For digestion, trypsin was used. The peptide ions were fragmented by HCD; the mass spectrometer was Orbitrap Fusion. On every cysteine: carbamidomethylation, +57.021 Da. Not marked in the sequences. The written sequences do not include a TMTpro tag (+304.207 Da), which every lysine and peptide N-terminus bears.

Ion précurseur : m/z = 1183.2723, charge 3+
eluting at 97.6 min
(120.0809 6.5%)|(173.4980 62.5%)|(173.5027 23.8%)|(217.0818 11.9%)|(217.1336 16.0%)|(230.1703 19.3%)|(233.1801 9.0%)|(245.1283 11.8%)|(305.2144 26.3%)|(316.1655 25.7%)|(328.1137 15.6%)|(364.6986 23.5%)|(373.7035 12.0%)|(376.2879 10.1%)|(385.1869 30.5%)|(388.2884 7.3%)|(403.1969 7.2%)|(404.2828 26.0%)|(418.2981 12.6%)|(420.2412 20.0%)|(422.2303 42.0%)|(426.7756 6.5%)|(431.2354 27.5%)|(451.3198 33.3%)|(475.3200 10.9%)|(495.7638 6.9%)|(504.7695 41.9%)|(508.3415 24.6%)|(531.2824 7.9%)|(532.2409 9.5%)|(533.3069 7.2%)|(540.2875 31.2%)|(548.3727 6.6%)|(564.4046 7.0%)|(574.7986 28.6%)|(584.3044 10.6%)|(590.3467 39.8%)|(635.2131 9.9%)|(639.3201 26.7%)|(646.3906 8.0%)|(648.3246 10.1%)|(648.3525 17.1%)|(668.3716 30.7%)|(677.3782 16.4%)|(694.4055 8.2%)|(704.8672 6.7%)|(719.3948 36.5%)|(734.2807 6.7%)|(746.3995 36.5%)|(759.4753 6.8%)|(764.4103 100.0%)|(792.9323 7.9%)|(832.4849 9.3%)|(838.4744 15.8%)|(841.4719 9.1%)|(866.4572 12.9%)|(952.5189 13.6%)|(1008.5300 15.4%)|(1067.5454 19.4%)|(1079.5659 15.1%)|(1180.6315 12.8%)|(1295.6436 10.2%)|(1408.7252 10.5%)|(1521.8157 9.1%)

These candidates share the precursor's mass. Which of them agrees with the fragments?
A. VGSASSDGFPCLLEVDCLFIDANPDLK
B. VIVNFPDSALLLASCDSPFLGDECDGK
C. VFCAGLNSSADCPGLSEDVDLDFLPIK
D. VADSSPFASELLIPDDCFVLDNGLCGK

Option D. Looking at matched b and y ions, we get 3 for A, 3 for B, 4 for C and 17 for D.

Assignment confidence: 0.99
Peak identities: b5 at 764.4103, b3 at 590.3467, b5-H2O at 746.3995, y1 at 451.3198, y3 at 668.3716, whole tag at 305.2144, b1 at 404.2828, int. PFA at 316.1655, y2 at 508.3415, y7 at 1067.5454, b4 at 677.3782, y5 at 838.4744, int. PDD at 328.1137, b7 at 1008.5300, b8 at 1079.5659, y6 at 952.5189, y8 at 1180.6315, b2 at 475.3200, b11 at 1408.7252, b10 at 1295.6436, a1 at 376.2879, int. PDDCF at 635.2131, int. PFASE at 532.2409, b12 at 1521.8157, int. SPFA at 403.1969, int. PDDCFV at 734.2807, immonium F at 120.0809